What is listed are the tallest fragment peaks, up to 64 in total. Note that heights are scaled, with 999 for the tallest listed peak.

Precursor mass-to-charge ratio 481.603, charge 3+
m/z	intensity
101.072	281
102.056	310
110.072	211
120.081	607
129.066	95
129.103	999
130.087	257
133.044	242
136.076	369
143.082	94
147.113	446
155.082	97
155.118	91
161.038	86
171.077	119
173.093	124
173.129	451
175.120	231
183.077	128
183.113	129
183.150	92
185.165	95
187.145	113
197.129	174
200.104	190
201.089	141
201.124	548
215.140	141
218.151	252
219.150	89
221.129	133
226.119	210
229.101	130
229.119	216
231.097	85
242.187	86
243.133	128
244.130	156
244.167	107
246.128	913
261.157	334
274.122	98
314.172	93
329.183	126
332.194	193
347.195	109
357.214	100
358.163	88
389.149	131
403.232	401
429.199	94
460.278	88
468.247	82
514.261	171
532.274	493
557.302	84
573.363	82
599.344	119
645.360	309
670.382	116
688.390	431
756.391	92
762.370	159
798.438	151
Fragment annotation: 129.103 -> y(1)-H2O, 532.274 -> y(5), 147.113 -> y(1), 403.232 -> y(4), 261.157 -> y(2), 102.056 -> imm(E), 645.360 -> y(6), 101.072 -> imm(Q), 130.087 -> y(1)-NH3, 332.194 -> y(3), 514.261 -> y(5)-H2O, 244.130 -> y(2)-NH3, 798.438 -> b(7), 599.344 -> b(5), 670.382 -> b(6), 357.214 -> b(3), 429.199 -> DLEA internal, 314.172 -> LEA internal, 756.391 -> y(7)-NH3, 358.163 -> DLE internal, 242.187 -> b(2)
Call: LKDLEAQIEAANK (0.99)
PTMs: none | Share of listed intensity explained: 39% | Bond coverage: 10 of 12 | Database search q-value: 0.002 | From protein: Myosin-10 (MYH10, P35580) | Neutral mass: 1441.787 Da | Termini: one end was not made by the enzyme | Stretches of unproven order: L1-K2, L4-E5

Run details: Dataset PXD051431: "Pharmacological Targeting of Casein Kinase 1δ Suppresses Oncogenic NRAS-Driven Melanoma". Sample source (organism): Homo sapiens. The sample: strain: SK-MEL-103; material: cells; treatment: bait: FLAG-S-NRAS Q61R; extract: tandem affinity purification (anti-FLAG then S-protein). Digestion was done with trypsin. Instrument used: Q Exactive. Fragmentation used: HCD.